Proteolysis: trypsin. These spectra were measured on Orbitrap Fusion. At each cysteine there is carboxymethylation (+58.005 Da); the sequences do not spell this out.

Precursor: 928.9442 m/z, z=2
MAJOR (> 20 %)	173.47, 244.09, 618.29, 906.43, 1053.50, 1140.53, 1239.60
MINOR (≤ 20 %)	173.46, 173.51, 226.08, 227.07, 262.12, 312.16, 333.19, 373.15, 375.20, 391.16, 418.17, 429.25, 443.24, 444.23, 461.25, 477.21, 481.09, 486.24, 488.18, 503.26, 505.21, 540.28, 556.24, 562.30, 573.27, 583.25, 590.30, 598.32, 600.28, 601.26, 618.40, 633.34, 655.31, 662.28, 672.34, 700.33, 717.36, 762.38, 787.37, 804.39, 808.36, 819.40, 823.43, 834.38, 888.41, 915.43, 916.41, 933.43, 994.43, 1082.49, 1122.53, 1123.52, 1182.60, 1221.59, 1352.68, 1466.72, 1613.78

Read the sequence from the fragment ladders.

Precursor neutral mass is 1855.874 Da (m/z 928.9442, charge state 2+).

The y series goes from the C-terminus, and its starting value is water plus a proton (19.018):
y2 333.19: +314.17 = a gap that may be K + W (this step gives no order)
y3 461.25: +128.06 = Q
y4 562.30: +101.05 = T
y5 633.34: +71.04 = A
y6 762.38: +129.04 = E
y7 819.40: +57.02 = G
y8 906.43: +87.03 = S
y9 1053.50: +147.07 = F
y10 1140.53: +87.03 = S
y11 1239.60: +99.07 = V
y12 1352.68: +113.08 = L/I
y13 1466.72: +114.04 = N
y14 1613.78: +147.06 = F
MH+ exceeds the last y ion by 243.10, corresponding to a gap that may be D + Q, or E + N, or G + W (this step gives no order)

b series (read from the N-terminus; start 1.007, a proton):
b2 244.09: +243.08 = a gap that may be D + Q, or E + N, or G + W (this step gives no order)
b3 391.16: +147.07 = F
b4 505.21: +114.05 = N
b5 618.29: +113.08 = L/I
b6 717.36: +99.07 = V
b7 804.39: +87.03 = S

Partial sequence: [243.08 Da]FNLVSFSGEATQ[314.17 Da]. Read L as L or I.

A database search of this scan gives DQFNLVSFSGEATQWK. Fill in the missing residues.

DQ weighs 243.086, for the gap of 243.08.
WK weighs 314.174, for the gap of 314.17.
Its calculated mass is 1855.874 Da, and the precursor gives 1855.874.

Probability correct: 99%
What each peak is: 1140.53 is y10, 1239.60 is y11, 618.29 is b5, 906.43 is y8, 244.09 is b2, 1053.50 is y9, 819.40 is y7, 505.21 is b4, 1352.68 is y12, 1466.72 is y13, 633.34 is y5, 562.30 is y4, 391.16 is b3, 333.19 is y2, 717.36 is b6, 262.12 is FN internal, 375.20 is FNL internal, 488.18 is b4-NH3, 700.33 is b6-NH3, 461.25 is y3, 601.26 is b5-NH3, 590.30 is a5, 1613.78 is y14, 373.15 is b3-H2O, 1122.53 is y10-H2O, 227.07 is b2-NH3, 600.28 is b5-H2O, 443.24 is y3-H2O, 1221.59 is y11-H2O, 444.23 is y3-NH3, 226.08 is b2-H2O, 762.38 is y6, 804.39 is b7, 503.26 is QFNL internal, 477.21 is a4, 787.37 is b7-NH3